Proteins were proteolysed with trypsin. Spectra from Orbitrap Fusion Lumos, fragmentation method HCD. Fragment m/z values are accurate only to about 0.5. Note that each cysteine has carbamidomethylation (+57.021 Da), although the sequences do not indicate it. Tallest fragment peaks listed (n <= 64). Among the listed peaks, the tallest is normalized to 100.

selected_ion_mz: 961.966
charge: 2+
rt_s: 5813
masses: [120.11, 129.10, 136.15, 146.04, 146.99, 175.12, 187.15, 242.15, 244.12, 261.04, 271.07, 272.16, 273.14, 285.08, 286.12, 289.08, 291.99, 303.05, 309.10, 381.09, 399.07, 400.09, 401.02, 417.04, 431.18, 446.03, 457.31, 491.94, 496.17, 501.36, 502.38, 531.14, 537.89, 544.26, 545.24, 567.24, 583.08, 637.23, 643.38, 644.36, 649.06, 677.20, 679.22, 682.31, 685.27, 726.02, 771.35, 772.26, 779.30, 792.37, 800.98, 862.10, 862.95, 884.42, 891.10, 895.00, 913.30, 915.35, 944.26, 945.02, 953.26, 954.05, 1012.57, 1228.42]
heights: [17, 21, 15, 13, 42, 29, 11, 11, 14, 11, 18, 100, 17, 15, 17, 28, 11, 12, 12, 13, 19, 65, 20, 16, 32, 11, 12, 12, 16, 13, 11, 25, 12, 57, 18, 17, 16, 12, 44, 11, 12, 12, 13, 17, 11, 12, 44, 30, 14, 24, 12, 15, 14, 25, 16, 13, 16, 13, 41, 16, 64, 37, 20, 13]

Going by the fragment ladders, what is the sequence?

The precursor sits at m/z 961.966 with charge 2+, so the neutral mass is 1921.917 Da.

y fragments, read from the C-terminus, starting with one water and one proton (19.018):
y1 175.12: +156.10 = R
y2 303.05: +127.93 = K/Q
y3 431.18: +128.13 = K/Q
y4 544.26: +113.08 = L/I
y5 643.38: +99.12 = V
y6 771.35: +127.97 = K/Q
y7 884.42: +113.07 = L/I
y8 1012.57: +128.15 = K/Q
Remainder from the last y ion to MH+: 910.35 = unidentified residues

From the N-terminus, the b series, with one proton (1.007) as its origin:
b2 289.08: +288.07 = a gap that may be C(+57.02) + K/Q (this step gives no order)
b3 417.04: +127.96 = K/Q

Between the cleavages of b 417.04 and y 1012.57, by the precursor mass: 494.32 = unidentified residues

Putting the steps together: [288.07 Da](K/Q)[494.32 Da](K/Q)L(K/Q)VL(K/Q)(K/Q)R. This is not a full sequence. L = Leu or Ile.

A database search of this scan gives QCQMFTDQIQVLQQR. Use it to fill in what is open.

The gap of 288.07 is QC[Carbamidomethyl], calculated 288.089.
The gap of 494.32 is MFTD, calculated 494.184.
Whole peptide: calculated 1921.914 Da, measured 1921.917.

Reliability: firm
Peak labels: {"Imm-F": 120.11, "y1+": 175.12, "a2+": 261.04, "b2-H2O+": 271.07, "y2-H2O+": 285.08, "y2-NH3+": 286.12, "b2+": 289.08, "y2+": 303.05, "b3-H2O+": 399.07, "b3-NH3+": 400.09, "b3-NH3+ isotope": 401.02, "b3+": 417.04, "y3+": 431.18, "b4-NH3+": 531.14, "y4+": 544.26, "y4+ isotope": 545.24, "y5+": 643.38, "y5+ isotope": 644.36, "b5-H2O+": 677.20, "y6+": 771.35, "b6-NH3+": 779.30, "y7+": 884.42, "p-H2O++": 953.26, "y8+": 1012.57}